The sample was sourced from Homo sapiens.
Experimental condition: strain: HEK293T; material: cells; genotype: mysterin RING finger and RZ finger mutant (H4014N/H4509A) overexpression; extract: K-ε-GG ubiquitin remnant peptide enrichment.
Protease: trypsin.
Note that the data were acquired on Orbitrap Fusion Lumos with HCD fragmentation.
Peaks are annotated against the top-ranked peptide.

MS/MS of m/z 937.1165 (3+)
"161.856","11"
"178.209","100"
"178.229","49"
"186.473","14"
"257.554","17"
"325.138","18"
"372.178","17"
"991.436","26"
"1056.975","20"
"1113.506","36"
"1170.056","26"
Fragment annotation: 991.436 y16++; 1056.975 y17++; 1113.506 y18++; 1170.056 y19++; 372.178 b3
Candidate sequences: {"ELEVLLMC[+57.0215]NK[+114.0429]SYC[+57.0215]AEIAHNVSSK": 0.40, "ELEVLLMC[+57.0215]NKSYC[+57.0215]AEIAHNVSSK[+114.0429]": 0.20, "anything else": 0.40}
The fragments leave the site open.